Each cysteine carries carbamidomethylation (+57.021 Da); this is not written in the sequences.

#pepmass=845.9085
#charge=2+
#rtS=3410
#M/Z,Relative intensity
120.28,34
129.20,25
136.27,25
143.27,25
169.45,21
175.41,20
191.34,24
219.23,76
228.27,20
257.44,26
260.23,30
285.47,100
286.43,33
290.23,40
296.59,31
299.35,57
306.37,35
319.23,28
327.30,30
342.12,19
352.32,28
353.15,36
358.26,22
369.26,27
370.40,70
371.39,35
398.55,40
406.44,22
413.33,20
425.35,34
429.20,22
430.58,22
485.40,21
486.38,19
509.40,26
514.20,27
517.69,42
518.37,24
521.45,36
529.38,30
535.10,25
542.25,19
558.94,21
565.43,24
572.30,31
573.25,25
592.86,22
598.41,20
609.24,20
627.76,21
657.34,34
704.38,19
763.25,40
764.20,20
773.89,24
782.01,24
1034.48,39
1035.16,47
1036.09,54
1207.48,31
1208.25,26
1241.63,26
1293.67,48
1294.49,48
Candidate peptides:
#1 GAVGLSGDPSSLESQMR (confidence 99%)
Mods: none | Formula: C68H115N21O27S | Calculated monoisotopic mass: 1689.7992 Da | Cleavages seen: 11 of 16 | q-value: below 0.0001 | Measured neutral mass: 1689.802 Da
Peak annotations:
  285.47 b4
  370.40 a5
  1293.67 y12
  1294.49 y12 isotope
  763.25 y6
  398.55 b5
  1034.48 y9
  521.45 y4
  306.37 y2
  657.34 b8
  257.44 a4
  129.20 b2
  782.01 y15++
  485.40 b6
  228.27 b3
  764.20 y6 isotope
  175.41 y1
  542.25 b7

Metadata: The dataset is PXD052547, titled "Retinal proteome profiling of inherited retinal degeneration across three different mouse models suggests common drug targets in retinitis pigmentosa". The sample is from Mus musculus. The sample: material: retina; genotype: RhoP23H/WT heterozygous; health: retinitis pigmentosa model (autosomal dominant). Protease used: trypsin. Spectra from Orbitrap Fusion Lumos, fragmentation method HCD. Fragments were measured at unit resolution, so match them within 0.5 m/z.